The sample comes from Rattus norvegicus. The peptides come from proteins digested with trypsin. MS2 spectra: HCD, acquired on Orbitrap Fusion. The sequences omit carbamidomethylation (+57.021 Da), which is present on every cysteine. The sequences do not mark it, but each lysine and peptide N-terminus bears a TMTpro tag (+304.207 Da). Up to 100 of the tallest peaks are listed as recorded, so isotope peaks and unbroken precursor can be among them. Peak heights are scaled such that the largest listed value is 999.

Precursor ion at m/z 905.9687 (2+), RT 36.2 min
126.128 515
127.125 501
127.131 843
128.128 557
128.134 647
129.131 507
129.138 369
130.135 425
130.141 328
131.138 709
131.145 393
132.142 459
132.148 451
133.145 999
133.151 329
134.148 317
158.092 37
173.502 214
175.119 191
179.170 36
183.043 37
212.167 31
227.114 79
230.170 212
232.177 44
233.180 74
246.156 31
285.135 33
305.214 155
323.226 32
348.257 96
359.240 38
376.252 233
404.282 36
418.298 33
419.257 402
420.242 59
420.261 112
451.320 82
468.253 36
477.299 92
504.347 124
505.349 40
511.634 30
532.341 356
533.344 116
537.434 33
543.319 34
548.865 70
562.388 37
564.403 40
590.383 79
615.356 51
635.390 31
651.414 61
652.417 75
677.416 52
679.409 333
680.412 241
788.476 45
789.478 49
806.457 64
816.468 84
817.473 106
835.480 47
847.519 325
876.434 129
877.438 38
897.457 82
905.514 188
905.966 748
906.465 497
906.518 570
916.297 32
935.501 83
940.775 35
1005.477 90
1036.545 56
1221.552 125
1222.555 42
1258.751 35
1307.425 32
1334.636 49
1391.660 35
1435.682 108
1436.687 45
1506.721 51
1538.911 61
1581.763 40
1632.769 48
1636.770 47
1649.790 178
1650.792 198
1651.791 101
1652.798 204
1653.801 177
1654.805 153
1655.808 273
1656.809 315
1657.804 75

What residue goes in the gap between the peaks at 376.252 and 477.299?
The match is threonine (T): gap 101.047, residue mass 101.048.

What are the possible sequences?
- ATLSEETCQQLAR (prob. 99%)

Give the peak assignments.
133.145	tag reporter
127.131	tag reporter
905.966	precursor++
131.138	tag reporter
128.134	tag reporter
128.128	tag reporter
126.128	tag reporter
129.131	tag reporter
127.125	tag reporter
906.465	precursor++ M+1
132.142	tag reporter
132.148	tag reporter
130.135	tag reporter
131.145	tag reporter
129.138	tag reporter
133.151	tag reporter
130.141	tag reporter
134.148	tag reporter
376.252	b1+
175.119	y1+
305.214	cleaved tag
876.434	y7+
1221.552	y10+
1435.682	y12+
348.257	a1+
477.299	b2+
1005.477	y8+
935.501	b6+
897.457	precursor-NH3++
590.383	b3+
806.457	b5+
1036.545	b7+
677.416	b4+
615.356	y5+
1334.636	y11+
1436.687	y12+ M+1
1222.555	y10+ M+1
877.438	y7+ M+1
359.240	y3+
562.388	a3+
158.092	y1-NH3+
246.156	y2+

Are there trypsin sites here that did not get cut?
No missed sites.